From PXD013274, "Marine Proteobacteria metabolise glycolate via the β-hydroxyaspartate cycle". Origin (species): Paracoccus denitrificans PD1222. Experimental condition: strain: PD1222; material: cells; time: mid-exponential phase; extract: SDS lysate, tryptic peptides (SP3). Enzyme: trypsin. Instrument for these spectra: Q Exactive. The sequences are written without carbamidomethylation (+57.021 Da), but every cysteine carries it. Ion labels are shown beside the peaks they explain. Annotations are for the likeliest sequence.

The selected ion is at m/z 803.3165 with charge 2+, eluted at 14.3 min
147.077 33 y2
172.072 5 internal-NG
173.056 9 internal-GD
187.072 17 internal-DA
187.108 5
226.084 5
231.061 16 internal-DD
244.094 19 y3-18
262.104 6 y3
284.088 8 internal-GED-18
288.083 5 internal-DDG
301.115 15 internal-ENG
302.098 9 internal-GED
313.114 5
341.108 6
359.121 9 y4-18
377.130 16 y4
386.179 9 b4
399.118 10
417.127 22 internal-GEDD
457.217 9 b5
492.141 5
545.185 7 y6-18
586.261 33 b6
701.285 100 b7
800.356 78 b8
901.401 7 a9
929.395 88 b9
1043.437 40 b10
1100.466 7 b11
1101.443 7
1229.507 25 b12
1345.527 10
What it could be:
1. GRGDAEDVENGEDDGA (prob. 99%)
PTMs: none
Theoretical neutral mass: 1604.6187 Da
Error: -0.1 ppm
Intensity explained: 92%
Backbone bonds with an ion: 11 of 15
Protein: Ribosomal RNA large subunit methyltransferase E (rlmE, A1B962)
Species: Paracoccus denitrificans
Observed mass: 1604.618 Da
Order not fixed by the main ion series: G1-D4, G15-A16